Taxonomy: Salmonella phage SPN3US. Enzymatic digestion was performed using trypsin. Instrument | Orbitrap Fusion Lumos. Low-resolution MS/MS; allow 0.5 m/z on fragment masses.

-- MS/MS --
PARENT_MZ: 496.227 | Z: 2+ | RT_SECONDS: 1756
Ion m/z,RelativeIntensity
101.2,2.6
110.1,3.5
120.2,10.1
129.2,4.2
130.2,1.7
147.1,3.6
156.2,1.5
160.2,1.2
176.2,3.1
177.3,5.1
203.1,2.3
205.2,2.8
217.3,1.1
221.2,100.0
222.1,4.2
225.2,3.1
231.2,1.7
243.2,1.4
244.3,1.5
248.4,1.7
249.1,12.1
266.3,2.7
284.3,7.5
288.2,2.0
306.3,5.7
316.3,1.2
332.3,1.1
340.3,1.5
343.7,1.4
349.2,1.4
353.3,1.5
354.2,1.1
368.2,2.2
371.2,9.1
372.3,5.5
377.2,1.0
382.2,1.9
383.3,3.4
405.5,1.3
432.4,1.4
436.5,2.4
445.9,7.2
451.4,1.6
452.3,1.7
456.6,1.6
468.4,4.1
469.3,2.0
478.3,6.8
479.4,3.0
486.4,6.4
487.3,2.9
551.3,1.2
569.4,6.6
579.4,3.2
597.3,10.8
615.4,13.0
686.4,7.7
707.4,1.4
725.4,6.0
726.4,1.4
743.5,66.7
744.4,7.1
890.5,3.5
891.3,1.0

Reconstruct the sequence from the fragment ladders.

A neutral mass of 990.439 Da follows from the precursor at m/z 496.227 with charge 2+.

y series, read from the C-terminus, beginning at water plus a proton (19.018):
y1 147.1: +128.1 = K/Q
y2 284.3: +137.2 = H
y3 371.2: +86.9 = S
y4 486.4: +115.2 = D
y5 615.4: +129.0 = E
y6 686.4: +71.0 = A
y7 743.5: +57.1 = G
y8 890.5: +147.0 = F
Step from the last y ion to MH+: 100.9 = T

Here is the b series, read from the N-terminus and starting from a proton (1.007):
b2 249.1: +248.1 = a gap (could be F + T, or M(+15.99) + T, in either order)
b3 306.3: +57.2 = G

Peptide match TFGAEDSHK; calc. mass 990.441 Da. The ladders do not distinguish K from Q.

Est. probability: 0.99
Labelled peaks: 147.1 y1, 284.3 y2, 371.2 y3, 486.4 y4, 615.4 y5, 686.4 y6, 743.5 y7, 890.5 y8, 445.9 y8(2+), 249.1 b2, 306.3 b3, 129.2 y1-18, 266.3 y2-18, 468.4 y4-18, 597.3 y5-18, 725.4 y7-18, 288.2 b3-18, 221.2 a2, 478.3 a5, 110.1 imm H, 120.2 imm F, 744.4 y7+i